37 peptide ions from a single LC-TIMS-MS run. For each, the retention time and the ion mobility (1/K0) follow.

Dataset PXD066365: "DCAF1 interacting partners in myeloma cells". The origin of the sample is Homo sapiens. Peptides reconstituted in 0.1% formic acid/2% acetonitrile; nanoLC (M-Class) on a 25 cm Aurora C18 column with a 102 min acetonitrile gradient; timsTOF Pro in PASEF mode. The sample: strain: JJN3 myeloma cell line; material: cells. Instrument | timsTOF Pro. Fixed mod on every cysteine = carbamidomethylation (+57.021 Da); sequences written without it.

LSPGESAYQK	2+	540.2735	33.5	0.833
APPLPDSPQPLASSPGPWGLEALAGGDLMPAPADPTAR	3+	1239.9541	111.2	1.166
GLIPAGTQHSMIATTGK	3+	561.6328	59.2	0.774
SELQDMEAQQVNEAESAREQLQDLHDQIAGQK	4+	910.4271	96.2	1.025
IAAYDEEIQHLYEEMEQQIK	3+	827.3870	106.7	1.020
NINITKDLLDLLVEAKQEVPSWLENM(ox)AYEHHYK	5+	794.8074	113.5	0.958
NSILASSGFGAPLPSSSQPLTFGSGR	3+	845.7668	98.2	0.949
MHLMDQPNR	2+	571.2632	37.5	0.858
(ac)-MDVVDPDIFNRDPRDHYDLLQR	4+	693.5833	98.2	0.894
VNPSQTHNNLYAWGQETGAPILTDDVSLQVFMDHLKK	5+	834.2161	105.1	1.010
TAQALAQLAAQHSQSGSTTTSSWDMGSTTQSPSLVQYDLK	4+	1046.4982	92.8	1.066
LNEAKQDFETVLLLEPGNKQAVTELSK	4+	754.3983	91.3	0.972
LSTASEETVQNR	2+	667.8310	35.8	0.917
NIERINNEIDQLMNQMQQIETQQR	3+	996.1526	106.6	1.028
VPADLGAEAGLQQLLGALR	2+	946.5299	110.9	1.140
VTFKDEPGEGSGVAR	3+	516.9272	42.5	0.790
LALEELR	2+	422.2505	60.1	0.792
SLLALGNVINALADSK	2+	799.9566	108.8	1.082
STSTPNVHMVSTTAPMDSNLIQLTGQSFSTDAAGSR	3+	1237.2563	95.6	1.115
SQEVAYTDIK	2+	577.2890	46.1	0.889
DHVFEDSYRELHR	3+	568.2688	48.7	0.793
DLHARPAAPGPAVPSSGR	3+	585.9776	41.8	0.816
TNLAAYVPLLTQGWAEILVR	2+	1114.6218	118.3	1.265
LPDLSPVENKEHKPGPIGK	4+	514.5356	51.2	0.789
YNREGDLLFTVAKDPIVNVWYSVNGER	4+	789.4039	106.9	1.007
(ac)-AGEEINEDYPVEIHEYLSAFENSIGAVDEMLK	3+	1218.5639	118.9	1.139
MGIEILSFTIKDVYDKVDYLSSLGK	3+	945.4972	114.8	1.086
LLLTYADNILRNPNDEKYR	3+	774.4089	85.2	1.005
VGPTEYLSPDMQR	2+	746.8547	67.7	0.975
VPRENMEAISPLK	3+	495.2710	56.6	0.820
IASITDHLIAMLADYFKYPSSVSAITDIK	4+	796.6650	117.3	1.002
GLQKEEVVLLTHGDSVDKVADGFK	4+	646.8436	79.8	0.901
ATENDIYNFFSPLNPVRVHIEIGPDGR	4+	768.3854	105.5	0.932
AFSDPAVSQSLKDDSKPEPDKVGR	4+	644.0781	54.3	0.886
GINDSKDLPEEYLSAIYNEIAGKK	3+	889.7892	108.7	1.080
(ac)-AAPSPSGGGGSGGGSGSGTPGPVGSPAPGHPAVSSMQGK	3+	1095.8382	60.5	1.019
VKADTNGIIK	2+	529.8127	34.5	0.846